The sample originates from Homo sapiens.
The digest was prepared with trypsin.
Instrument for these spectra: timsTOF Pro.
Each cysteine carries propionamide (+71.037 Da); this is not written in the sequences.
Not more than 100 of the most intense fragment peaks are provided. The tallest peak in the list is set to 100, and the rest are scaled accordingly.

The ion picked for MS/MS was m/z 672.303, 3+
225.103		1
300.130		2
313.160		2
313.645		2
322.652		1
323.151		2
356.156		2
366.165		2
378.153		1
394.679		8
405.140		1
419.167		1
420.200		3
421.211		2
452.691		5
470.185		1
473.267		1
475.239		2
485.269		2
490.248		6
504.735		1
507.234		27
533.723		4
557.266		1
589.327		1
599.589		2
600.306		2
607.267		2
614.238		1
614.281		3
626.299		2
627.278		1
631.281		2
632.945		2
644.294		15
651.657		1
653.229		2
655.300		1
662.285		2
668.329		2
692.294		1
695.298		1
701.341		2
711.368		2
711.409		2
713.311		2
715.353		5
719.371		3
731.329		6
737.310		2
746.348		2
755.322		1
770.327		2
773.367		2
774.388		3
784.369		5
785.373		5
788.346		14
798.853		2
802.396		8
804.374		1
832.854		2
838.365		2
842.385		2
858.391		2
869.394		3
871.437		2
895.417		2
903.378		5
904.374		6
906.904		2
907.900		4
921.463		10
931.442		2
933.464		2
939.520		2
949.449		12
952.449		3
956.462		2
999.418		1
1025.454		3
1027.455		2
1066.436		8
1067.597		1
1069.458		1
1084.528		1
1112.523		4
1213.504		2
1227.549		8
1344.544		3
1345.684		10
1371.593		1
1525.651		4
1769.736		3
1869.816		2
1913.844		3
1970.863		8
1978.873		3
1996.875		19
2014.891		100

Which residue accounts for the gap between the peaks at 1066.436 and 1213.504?
For a gap of 147.068, the match is phenylalanine (F), with residue mass 147.068.

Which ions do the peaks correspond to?
420.200 y(3) +CAR | 507.234 y(4) +S | 644.294 y(5) +H | 322.652 y(5)^2 | 731.329 y(6) +S | 366.165 y(6)^2 | 788.346 y(7) +G | 394.679 y(7)^2 | 903.378 y(8) +D | 1066.436 y(9) +Y | 533.723 y(9)^2 | 1213.504 y(10) +F | 607.267 y(10)^2 | 1525.651 y(13) +PQS | 906.904 y(15)^2 +MR | 1913.844 y(16) +T | 490.248 b(4) | 715.353 b(6) +PQ | 802.396 b(7) +S | 949.449 b(8) +F | 475.239 b(8)^2 | 1112.523 b(9) +Y | 1227.549 b(10) +D | 614.281 b(10)^2 | 1371.593 b(12) +GS | 1769.736 b(15) +HSC | 627.278 y(5)-17 | 313.645 y(5)-18^2 | 713.311 y(6)-18 | 770.327 y(7)-18 | 832.854 y(14)-17^2 | 784.369 b(7)-18 | 785.373 b(7)-17 | 931.442 b(8)-18 | 774.388 a(7) | 921.463 a(8) | 1084.528 a(9) | 2014.891 p | 470.185 internal-HSCA | 904.374 y(8) isotope

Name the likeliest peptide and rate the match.
#1 TTMRPQSFYDGSHSCAR: almost certain